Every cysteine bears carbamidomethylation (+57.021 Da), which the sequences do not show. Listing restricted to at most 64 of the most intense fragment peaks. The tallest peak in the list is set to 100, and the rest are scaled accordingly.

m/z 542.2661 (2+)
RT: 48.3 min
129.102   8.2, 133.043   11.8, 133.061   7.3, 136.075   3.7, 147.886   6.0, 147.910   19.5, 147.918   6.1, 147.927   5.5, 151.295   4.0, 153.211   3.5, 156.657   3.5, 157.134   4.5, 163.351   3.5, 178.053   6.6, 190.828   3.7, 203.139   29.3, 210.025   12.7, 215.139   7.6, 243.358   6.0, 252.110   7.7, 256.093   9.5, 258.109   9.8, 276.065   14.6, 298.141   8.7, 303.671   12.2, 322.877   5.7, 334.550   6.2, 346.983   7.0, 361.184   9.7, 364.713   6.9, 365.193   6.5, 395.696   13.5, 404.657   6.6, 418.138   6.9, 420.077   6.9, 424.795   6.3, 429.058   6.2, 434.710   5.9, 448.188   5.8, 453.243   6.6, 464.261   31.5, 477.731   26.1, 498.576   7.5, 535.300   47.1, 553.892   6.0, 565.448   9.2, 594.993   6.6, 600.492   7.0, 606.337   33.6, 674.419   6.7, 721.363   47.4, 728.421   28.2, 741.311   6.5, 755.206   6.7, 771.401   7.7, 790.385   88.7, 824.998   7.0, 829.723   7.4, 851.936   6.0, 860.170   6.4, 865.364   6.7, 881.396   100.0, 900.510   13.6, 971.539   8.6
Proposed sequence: HNLVAADCLA (confidence 99%)
PTMs: only the fixed ones
Molecular formula: C45H74N14O15S
Calculated mass: 1082.5179 Da
Mass error: -0.2 ppm
Intensity explained: 42%
Cleavages seen: 7 of 9
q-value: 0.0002
Protein: D-ala D-alanine ligase (ddl, A0A916KM45)
Protein positions: 329-338
Taxon: Dehalococcoides mccartyi
Peak identities:
  203.14 y2 +LA
  252.11 b2 +HN
  365.19 b3 +L
  464.26 b4 +V
  535.30 b5 +A
  606.34 b6 +A
  303.67 b6++
  721.36 b7 +D
  361.18 b7++
  881.40 b8 +C
  258.11 int AAD
  418.14 int AADC
  133.04 imm(C(cam))

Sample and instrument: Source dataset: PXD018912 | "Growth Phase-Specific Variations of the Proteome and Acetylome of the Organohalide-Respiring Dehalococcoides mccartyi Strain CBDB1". Sample from Dehalococcoides mccartyi CBDB1. The sample: strain: CBDB1; material: cells; medium: carbonate-buffered synthetic medium with acetate, hydrogen and 1,2,3-trichlorobenzene. The peptides result from digestion with trypsin.